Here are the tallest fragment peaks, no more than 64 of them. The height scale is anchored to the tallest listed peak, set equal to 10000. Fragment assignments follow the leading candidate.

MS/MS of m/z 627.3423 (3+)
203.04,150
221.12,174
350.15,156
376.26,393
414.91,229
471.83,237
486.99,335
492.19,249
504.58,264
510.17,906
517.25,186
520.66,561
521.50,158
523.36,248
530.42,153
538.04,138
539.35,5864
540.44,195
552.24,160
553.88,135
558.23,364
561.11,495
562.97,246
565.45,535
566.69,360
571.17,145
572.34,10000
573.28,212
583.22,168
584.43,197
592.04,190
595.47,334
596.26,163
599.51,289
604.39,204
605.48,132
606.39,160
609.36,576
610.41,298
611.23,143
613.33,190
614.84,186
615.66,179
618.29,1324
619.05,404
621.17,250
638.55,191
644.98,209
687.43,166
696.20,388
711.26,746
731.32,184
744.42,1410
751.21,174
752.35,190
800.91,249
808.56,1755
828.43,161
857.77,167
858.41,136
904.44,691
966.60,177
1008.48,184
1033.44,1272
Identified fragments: 376.26 -> y4^2, 558.23 -> b3 +(tmt)-EAQ, 414.91 -> b6^2 +GNV, 565.45 -> b9^2 +TEA, 808.56 -> b11^2 +EK(tmt), 604.39 -> y3-H2O, 711.26 -> b5-H2O
Top candidate: (tmt)-EAQGNVTEAEK(tmt)VF
Match confidence: about even, 55%
Close rivals: other (about even, 45%)
Precursor neutral mass: 1879.005 Da

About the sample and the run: Taxonomy: Rattus norvegicus. Sample conditions: strain: Han Wistar (RjHan:WI); time: 12 weeks on diet; diet: CDAA and CSAA animals mixed in one TMT plex. Proteolytic enzyme: trypsin. How were the spectra acquired? On Orbitrap Fusion Lumos, using CID. The fragment scans are low resolution (about ±0.5 m/z).